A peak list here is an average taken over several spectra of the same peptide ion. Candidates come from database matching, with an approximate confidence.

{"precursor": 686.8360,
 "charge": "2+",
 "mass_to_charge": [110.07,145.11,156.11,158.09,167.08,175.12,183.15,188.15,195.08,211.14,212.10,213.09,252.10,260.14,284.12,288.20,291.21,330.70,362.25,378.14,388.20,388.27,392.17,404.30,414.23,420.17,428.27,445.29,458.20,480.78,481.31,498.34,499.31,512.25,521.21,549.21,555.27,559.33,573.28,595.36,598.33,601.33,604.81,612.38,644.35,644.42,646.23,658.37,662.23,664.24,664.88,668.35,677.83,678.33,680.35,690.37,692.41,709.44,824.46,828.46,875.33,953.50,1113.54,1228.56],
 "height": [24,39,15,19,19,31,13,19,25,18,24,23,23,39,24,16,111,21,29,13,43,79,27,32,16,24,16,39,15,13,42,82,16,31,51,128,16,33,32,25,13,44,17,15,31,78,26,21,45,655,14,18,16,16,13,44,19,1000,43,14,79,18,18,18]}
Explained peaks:
ion	m/z
y1	175.12
y2	288.20
y4	498.34
y5	612.38
y6	709.44
y7	824.46
y8	953.50
y9	1113.54
b1	260.14
b2	420.17
b3	549.21
b4	664.24
b6	875.33
y1-NH3	158.09
y4-NH3	481.31
y5-NH3	595.36
y6-NH3	692.41
b4-H2O	646.23
a2	392.17
a3	521.21
prec-H2O^2	677.83
prec-NH3^2	678.33
internal PL-CO	183.15
internal PL	211.14
internal PN	212.10
internal DP	213.09
intact tag	145.11
Likeliest peptide: [+144.1021]-DC[+57.0215]EDPNPLIR
P(correct): 0.99
PTMs: an iTRAQ 4-plex tag on the N-terminus and carbamidomethylation on C2; Explained intensity: 70%; Order not fixed by the main ion series: P7-L8

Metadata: Sample organism: Plasmodium falciparum. Note that fragmentation was by HCD.